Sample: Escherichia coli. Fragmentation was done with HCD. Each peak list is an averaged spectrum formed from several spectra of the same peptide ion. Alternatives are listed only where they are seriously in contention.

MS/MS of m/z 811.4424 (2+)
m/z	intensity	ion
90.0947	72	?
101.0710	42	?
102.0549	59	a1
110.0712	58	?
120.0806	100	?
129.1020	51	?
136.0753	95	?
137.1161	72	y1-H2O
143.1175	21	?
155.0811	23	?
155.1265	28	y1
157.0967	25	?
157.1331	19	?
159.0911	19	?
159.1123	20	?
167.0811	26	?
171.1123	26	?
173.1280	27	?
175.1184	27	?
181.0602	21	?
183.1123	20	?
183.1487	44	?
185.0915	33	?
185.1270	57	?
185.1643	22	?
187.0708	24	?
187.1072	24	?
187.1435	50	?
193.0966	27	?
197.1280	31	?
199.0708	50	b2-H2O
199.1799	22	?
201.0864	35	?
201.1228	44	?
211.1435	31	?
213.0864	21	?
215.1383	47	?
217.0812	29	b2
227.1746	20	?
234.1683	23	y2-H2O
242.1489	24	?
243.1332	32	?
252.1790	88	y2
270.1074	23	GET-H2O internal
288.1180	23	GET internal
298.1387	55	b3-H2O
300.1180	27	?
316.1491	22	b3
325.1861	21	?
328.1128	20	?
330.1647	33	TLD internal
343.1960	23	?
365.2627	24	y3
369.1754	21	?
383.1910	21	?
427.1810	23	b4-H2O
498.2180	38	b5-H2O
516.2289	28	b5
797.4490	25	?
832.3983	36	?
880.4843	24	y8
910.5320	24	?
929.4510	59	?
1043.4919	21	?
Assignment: ESVEAILGETLDLPK(+8) (very high)
Modified residues: a heavy SILAC label on K15; Molecular formula: C65[13C]6H120N14[15N]2O26; Calculated mass: 1620.8702 Da; Bonds covered: 7 of 14; Order not fixed by the main ion series: E1-S2, E4-A5, G8-D12